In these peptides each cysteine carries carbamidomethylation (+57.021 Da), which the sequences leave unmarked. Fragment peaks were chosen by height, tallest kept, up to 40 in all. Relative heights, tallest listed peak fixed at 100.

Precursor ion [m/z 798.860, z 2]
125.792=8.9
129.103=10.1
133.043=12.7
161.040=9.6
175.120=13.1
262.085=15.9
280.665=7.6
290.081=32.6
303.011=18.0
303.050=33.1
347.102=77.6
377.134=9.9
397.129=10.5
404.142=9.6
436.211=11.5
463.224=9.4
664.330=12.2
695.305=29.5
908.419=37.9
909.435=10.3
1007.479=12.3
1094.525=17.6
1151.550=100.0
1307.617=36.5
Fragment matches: [(133.043, "a1"), (175.120, "y1"), (262.085, "a2"), (290.081, "b2"), (347.102, "b3"), (436.211, "y4"), (695.305, "y6"), (908.419, "y8"), (1007.479, "y9"), (1094.525, "y10"), (1151.550, "y11"), (1307.617, "y13")]
Plausible peptides: {"CEGVGSVNVCVSSSR": "99%"}
PTMs: only the fixed ones; Peptide ends: one end was not made by the enzyme; Stretches of unproven order: C1-E2, N8-V9, C10-V11

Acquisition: One composite topsoil sample per location was analysed. Experimental condition: organism: soil microbial community; material: topsoil (0-10 cm, composite); extract: SDS boiling extraction, in-gel tryptic digest. Proteins were subjected to digestion with trypsin. Fragmentation by HCD; spectra measured on Q Exactive.